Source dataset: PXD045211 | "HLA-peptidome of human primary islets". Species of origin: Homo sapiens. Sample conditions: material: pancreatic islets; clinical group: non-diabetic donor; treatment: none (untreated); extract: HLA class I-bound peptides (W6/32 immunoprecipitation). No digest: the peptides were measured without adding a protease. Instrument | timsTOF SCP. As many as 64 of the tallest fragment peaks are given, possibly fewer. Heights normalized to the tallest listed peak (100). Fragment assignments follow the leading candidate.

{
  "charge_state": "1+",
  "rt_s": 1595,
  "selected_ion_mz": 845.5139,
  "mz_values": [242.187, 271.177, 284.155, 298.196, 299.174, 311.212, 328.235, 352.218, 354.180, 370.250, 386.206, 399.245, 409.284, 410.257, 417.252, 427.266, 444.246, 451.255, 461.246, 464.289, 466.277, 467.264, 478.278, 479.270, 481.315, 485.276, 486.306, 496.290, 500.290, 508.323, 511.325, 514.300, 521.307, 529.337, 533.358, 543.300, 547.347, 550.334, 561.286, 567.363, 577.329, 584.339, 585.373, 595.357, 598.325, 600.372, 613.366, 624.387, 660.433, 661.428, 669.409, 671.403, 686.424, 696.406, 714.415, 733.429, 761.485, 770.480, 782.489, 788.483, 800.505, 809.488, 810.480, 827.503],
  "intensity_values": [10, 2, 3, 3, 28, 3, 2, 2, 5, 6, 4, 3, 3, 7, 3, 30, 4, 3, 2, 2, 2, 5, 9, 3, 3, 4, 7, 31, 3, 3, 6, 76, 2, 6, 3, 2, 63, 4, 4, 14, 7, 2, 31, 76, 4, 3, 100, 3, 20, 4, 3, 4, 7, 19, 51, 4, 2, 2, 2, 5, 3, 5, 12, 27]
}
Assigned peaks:
547.347 → y5
660.433 → y6
788.483 → y7
299.174 → b3
427.266 → b4
514.300 → b5
613.366 → b6
714.415 → b7
529.337 → y5-H2O
770.480 → y7-H2O
496.290 → b5-H2O
595.357 → b6-H2O
696.406 → b7-H2O
271.177 → a3
486.306 → a5
585.373 → a6
686.424 → a7
827.503 → precursor-H2O
242.187 → internal LK
370.250 → internal QLK
661.428 → y6 iso1
Shortlist:
  GQLKSVTI (confidence 0.99)
Mods: none
Molecular formula: C37H68N10O12
Mass error: +5.7 ppm
Intensity explained: 78%
Bond coverage: 7 of 7
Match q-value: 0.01
From protein: DnaJ homolog subfamily B member 2 (DNAJB2, P25686)
Residues: 198-205
Taxon: Homo sapiens
Neutral mass: 844.507 Da
Stretches of unproven order: none